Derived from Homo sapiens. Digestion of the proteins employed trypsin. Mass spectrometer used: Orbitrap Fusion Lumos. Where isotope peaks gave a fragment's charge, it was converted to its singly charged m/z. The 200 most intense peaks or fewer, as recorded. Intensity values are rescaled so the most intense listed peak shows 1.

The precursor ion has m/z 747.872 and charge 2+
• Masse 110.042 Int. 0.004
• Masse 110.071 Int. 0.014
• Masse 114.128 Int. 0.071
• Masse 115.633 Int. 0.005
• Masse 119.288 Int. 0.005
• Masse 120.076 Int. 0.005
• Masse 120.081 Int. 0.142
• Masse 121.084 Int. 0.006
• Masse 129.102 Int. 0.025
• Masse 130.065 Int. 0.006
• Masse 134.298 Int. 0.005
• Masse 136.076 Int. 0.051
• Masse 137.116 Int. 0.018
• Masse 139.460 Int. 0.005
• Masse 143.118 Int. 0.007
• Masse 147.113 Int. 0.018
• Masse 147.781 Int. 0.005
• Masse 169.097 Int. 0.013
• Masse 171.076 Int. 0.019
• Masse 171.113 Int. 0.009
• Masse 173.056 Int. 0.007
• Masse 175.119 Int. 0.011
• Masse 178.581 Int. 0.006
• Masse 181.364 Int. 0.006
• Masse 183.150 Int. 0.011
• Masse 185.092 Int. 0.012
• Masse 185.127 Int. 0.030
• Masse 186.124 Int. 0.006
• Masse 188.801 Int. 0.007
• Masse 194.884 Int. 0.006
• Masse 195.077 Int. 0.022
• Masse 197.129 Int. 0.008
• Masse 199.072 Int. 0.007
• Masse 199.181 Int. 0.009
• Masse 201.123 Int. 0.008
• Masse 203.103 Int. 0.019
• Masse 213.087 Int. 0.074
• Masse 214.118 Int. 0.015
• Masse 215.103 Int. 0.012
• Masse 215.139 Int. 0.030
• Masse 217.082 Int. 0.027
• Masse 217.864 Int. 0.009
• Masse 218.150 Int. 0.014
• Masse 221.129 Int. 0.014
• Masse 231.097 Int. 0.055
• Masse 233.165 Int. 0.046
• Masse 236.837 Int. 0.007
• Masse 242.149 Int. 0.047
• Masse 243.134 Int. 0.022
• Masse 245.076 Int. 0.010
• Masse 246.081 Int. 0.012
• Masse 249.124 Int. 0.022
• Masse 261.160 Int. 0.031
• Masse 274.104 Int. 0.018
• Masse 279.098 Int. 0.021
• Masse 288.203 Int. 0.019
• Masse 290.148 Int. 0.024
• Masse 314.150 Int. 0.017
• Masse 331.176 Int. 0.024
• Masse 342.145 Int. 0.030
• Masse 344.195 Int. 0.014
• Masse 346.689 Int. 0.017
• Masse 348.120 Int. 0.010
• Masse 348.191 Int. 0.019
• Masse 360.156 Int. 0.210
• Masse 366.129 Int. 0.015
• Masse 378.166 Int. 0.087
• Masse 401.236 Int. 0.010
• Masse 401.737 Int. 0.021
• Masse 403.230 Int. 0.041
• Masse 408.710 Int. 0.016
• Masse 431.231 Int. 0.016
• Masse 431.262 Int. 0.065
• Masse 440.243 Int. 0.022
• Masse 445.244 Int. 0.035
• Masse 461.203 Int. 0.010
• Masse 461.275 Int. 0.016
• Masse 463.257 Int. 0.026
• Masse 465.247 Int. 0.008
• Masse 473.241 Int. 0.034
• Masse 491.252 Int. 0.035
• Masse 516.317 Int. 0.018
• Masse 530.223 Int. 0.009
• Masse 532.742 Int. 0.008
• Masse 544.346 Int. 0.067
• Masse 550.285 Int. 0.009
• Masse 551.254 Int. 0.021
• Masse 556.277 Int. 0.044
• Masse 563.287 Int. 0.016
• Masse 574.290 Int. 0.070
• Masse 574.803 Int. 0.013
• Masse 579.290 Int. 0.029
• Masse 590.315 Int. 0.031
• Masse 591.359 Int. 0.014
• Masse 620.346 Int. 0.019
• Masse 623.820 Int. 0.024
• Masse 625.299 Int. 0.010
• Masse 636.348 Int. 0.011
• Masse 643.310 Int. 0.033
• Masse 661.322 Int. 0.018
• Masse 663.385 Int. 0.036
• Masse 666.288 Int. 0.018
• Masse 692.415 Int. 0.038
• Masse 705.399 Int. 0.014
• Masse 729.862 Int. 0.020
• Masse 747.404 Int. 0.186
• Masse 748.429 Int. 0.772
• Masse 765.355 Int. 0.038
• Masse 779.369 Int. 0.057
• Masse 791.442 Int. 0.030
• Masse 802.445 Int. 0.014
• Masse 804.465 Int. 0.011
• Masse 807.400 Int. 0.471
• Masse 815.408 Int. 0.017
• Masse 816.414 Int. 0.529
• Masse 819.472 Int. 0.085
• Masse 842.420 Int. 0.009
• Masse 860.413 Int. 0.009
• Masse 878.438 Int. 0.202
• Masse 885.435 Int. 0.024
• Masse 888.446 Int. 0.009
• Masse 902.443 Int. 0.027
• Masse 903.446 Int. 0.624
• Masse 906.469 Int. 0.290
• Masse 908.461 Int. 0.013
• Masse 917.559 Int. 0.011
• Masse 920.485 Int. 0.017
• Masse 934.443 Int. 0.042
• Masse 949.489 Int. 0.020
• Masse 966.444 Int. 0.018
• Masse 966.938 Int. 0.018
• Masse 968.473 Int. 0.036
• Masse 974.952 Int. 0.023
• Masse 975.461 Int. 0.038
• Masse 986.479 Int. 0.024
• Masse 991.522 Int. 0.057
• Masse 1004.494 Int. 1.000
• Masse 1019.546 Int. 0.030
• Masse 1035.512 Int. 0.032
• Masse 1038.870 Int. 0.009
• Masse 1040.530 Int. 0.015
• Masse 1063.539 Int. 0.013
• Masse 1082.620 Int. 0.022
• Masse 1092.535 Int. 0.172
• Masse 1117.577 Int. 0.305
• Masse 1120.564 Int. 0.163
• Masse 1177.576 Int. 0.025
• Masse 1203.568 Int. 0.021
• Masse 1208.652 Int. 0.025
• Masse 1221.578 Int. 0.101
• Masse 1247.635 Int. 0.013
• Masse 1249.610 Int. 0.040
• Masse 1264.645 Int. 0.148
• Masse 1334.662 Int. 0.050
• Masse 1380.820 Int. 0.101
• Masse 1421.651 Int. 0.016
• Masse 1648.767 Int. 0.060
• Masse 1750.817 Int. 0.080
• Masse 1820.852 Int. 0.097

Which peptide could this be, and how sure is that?
ETFLTSPEELYR(+10.01)
Match confidence: 99%

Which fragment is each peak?
y1 at 185.13 | y2 at 348.19 | y3 at 461.28 | y4 at 590.32 | y6 at 816.41 | y6 2+ at 408.71 | y7 at 903.45 | y8 at 1004.49 | y9 at 1117.58 | y10 at 1264.65 | b2 at 231.10 | b3 at 378.17 | b4 at 491.25 | y7-H2O at 885.44 | y8-H2O at 986.48 | y9-H2O 2+ at 550.29 | y10-H2O 2+ at 623.82 | b2-H2O at 213.09 | b3-H2O at 360.16 | b4-H2O at 473.24 | b5-H2O at 574.29 | b6-H2O at 661.32 | a2 at 203.10 | a4 at 463.26 | internal SP at 185.09 | internal LT-H2O at 197.13 | internal LT at 215.14 | internal TF-CO at 221.13 | internal FL-CO at 233.17 | internal EL at 243.13 | internal TF at 249.12 | internal FL at 261.16 | immonium F at 120.08 | immonium Y at 136.08 | immonium F M+1 at 121.08

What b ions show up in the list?
b2, b3 and b4.